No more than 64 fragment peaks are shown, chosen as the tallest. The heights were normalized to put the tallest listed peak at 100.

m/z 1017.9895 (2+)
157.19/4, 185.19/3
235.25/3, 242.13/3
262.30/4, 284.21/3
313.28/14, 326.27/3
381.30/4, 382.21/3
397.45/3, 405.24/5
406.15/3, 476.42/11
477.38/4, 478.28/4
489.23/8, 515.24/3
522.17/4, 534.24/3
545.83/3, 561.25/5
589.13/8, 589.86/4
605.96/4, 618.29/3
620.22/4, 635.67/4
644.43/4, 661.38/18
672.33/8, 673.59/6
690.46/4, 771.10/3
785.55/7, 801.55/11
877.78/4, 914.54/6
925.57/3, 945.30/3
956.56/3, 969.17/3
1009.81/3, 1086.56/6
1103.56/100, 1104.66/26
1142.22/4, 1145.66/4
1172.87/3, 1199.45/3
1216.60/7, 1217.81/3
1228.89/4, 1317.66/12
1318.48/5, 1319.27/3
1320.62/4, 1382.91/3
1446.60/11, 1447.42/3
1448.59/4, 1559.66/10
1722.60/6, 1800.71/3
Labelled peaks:
  661.38 y(6)
  1103.56 y(10)
  1216.60 y(11) +I
  1317.66 y(12) +T
  1446.60 y(13) +E
  1559.66 y(14) +L
  185.19 b(2) +AI
  313.28 b(3) +Q
  476.42 b(4) +Y
  644.43 y(6)-17
  1086.56 y(10)-17
  801.55 b(7)-18
  914.54 b(8)-18
  561.25 a(5)
  690.46 a(6)
  1104.66 y(10) iso1
  1318.48 y(12) iso1
  1447.42 y(13) iso1
Call: AIQYLETIPESEPSGMNR
Chance of being right: 0.99
Alternative assignments: nothing close
Formula: C87H139N23O31S
Cleavages seen: 8 of 17
Source protein: DENN domain-containing protein 2C (DENND2C, Q68D51)
Taxon: Homo sapiens
Stretches of unproven order: A1-I2, P9-E12, P13-R18

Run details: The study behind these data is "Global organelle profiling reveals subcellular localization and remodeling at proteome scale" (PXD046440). Organisms in this study: Homo sapiens and Human coronavirus OC43. The sample: strain: HEK293; material: cells. Peptides were generated by digestion with trypsin. Instrument: Orbitrap Fusion Lumos, HCD. Low-resolution MS/MS; allow 0.5 m/z on fragment masses.